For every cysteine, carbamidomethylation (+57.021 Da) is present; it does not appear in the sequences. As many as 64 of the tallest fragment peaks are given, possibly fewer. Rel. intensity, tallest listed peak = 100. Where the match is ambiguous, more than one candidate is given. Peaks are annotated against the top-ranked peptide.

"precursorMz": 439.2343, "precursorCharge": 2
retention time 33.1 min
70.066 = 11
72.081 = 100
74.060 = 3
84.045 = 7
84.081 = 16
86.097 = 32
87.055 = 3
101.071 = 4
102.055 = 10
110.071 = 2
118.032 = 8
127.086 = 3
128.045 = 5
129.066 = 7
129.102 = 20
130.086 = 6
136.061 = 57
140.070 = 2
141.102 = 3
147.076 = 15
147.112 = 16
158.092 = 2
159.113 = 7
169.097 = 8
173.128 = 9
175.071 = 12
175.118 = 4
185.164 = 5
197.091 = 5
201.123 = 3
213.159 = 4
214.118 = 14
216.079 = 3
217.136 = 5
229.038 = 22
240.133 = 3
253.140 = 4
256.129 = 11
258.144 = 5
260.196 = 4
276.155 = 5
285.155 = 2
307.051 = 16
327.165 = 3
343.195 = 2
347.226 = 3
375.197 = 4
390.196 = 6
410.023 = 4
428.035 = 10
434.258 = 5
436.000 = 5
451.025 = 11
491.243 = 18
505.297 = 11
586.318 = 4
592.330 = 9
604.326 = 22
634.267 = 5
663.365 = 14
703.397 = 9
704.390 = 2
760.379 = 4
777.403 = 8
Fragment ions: 147.112 -> y(1); 276.155 -> y(2); 390.196 -> y(3); 491.243 -> y(4); 604.326 -> y(5); 703.397 -> y(6); 175.071 -> b(2); 129.102 -> y(1)-H2O; 130.086 -> y(1)-NH3; 258.144 -> y(2)-H2O; 586.318 -> y(5)-H2O; 343.195 -> y(6)-H2O++; 256.129 -> b(3)-H2O; 147.076 -> a(2); 185.164 -> internal-VL-CO; 213.159 -> internal-VL; 72.081 -> imm. V; 74.060 -> imm. T; 84.045 -> imm. E-H2O; 84.081 -> imm. K-NH3; 86.097 -> imm. L/I; 87.055 -> imm. N; 102.055 -> imm. E
Leading candidate: SSVLTNEK
Confidence: near certain
Modifications: none | Intensity explained: 52% | Cleavages seen: 6 of 7

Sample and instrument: The study's record names Macaca mulatta and Rattus norvegicus. The sample: material: dorsolateral prefrontal cortex; time: 28.6 years of age; age group: aged; extract: heat-stable fraction, total lysate (unenriched). Peptides were generated by digestion with trypsin. Note that the instrument was Q Exactive.